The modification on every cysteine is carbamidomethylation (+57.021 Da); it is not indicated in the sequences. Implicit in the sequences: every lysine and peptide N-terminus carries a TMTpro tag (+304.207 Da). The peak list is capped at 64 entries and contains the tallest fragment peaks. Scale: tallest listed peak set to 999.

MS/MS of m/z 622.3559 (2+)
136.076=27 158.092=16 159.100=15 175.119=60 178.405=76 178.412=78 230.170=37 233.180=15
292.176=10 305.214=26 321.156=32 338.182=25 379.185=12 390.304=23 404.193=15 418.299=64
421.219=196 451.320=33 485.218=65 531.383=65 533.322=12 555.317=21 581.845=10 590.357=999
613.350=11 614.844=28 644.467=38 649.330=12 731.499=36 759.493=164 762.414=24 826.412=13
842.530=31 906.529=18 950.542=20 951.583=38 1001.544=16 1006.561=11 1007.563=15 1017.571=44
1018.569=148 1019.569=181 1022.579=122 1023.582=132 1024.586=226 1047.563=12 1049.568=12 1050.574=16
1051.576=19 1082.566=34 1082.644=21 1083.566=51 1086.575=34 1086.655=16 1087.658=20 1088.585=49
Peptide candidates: {"LLLDM[Oxidation]YR": "high", "IILDM[Oxidation]YR": "very low"}
Mods: oxidation on M5 | Share of listed intensity explained: 55% | Bond coverage: 6 of 6 | Order not fixed by the main ion series: none
Explained peaks, assuming the first: 175.119 y1 +R, 338.182 y2 +Y, 485.218 y3 +M[Oxidation], 826.412 y6 +LLD, 418.299 b1 +L, 531.383 b2 +L, 644.467 b3 +L, 759.493 b4 +D, 906.529 b5 +M[Oxidation], 158.092 y1-NH3, 321.156 y2-NH3, 421.219 y3-CH4SO, 649.330 y5-CH4SO, 762.414 y6-CH4SO, 842.530 b5-CH4SO, 1051.576 b6-H2O, 390.304 a1, 731.499 a4, 590.357 parent-CH4SO++, 613.350 parent-H2O++, 136.076 immonium Y, 305.214 cleaved tag

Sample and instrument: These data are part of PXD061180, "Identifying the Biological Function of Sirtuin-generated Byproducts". Sample source (organism): Homo sapiens. Digest: trypsin. The instrument was Orbitrap Fusion Lumos, and the fragmentation method was HCD.